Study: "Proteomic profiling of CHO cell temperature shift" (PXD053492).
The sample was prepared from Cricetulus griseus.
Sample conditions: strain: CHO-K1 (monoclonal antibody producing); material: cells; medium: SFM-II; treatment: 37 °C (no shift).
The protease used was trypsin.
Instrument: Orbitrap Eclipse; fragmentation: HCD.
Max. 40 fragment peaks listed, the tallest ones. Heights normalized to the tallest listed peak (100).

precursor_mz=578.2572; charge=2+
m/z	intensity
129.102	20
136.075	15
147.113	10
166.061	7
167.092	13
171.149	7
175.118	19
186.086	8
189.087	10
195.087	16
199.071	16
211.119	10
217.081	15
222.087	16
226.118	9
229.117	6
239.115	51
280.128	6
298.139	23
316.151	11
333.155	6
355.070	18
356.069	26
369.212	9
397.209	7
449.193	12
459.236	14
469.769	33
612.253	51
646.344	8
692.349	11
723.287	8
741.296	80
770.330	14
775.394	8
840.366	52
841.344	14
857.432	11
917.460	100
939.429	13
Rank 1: ESVVEYC[+57.0215]NR 99%
Calculated mass: 1154.5026 Da
Intensity explained: 43%
Cleavages seen: 6 of 8
Observed mass: 1154.500 Da
Order taken from the database: E1-S2, C7-N8
What each peak is:
129.102	20	?
136.075	15	immonium Y
147.113	10	?
166.061	7	?
167.092	13	?
171.149	7	?
175.118	19	y1
186.086	8	?
189.087	10	a2
195.087	16	?
199.071	16	b2-H2O
211.119	10	?
217.081	15	b2
222.087	16	?
226.118	9	?
229.117	6	int VE
239.115	51	?
280.128	6	?
298.139	23	b3-H2O
316.151	11	b3
333.155	6	?
355.070	18	?
356.069	26	?
369.212	9	?
397.209	7	b4-H2O
449.193	12	y3
459.236	14	?
469.769	33	?
612.253	51	y4
646.344	8	?
692.349	11	?
723.287	8	y5-H2O
741.296	80	y5
770.330	14	?
775.394	8	?
840.366	52	y6
841.344	14	?
857.432	11	?
917.460	100	?
939.429	13	y7